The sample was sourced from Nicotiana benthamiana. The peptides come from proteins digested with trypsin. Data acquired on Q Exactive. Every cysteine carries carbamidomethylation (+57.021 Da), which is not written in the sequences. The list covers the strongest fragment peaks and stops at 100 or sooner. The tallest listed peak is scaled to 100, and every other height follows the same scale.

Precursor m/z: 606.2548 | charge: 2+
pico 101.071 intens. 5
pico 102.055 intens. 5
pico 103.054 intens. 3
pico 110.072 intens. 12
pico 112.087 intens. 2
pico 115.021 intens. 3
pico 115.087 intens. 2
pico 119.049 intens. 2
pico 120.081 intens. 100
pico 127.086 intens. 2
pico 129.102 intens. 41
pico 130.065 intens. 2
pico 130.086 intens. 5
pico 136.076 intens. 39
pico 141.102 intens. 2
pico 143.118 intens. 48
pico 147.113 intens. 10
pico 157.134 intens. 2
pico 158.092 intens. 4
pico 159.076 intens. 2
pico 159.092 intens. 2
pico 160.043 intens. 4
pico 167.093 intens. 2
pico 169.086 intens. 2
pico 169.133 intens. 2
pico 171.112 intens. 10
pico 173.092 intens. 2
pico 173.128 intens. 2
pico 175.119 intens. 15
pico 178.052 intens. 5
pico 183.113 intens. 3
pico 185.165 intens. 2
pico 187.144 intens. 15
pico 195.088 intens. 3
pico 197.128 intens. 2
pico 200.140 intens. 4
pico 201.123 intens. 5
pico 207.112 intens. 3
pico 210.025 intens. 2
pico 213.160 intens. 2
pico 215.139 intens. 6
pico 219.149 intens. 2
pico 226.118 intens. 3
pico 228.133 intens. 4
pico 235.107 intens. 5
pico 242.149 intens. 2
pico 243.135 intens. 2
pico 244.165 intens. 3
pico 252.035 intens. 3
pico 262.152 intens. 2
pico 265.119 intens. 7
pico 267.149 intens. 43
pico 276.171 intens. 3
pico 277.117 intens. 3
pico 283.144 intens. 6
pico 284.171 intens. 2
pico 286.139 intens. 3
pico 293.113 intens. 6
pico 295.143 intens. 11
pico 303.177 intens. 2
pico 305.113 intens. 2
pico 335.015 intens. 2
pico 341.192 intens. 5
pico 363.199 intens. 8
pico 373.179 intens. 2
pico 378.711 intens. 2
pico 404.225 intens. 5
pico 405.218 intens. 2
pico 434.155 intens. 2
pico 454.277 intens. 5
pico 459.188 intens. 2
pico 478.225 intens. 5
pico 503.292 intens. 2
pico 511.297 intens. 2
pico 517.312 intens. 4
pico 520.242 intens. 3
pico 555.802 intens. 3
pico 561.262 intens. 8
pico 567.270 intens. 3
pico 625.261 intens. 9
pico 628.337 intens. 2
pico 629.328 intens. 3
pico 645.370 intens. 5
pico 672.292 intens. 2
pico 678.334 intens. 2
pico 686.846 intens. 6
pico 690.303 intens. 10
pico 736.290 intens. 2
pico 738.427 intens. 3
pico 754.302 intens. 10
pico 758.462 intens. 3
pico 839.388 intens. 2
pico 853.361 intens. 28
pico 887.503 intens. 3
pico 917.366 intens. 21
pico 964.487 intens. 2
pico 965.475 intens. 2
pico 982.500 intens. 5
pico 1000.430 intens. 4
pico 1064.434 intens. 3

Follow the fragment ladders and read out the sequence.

Precursor m/z = 606.2548, charge = 2+, neutral mass = 1210.495 Da.

We read the y series from the C-terminus, starting from water plus a proton (19.018):
y1 175.119: +156.101 = R
y2 262.152: +87.033 = S
y3 363.199: +101.047 = T
y4 478.225: +115.026 = D
y5 625.261: +147.036 = M(+15.99)
y6 754.302: +129.041 = E
y7 917.366: +163.064 = Y
y8 1064.434: +147.068 = F
Step from the last y ion to MH+: 147.07 = F

Record: peptide FFYEM[Oxidation]DTSR, matched; mass 1210.496 Da, calculated.

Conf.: firm
What each peak is:
120.081 → Imm-F
267.149 → a2
136.076 → Imm-Y
917.366 → y7
175.119 → y1
295.143 → b2
754.302 → y6
690.303 → y6-CH4SO
625.261 → y5
363.199 → y3
561.262 → y5-CH4SO
265.119 → YE-CO internal
293.113 → YE internal
102.055 → Imm-E
478.225 → y4
1000.430 → y8-CH4SO
158.092 → y1-NH3
1064.434 → y8
459.188 → y7(2+)
736.290 → y6-H2O
112.087 → Imm-R-NH3
262.152 → y2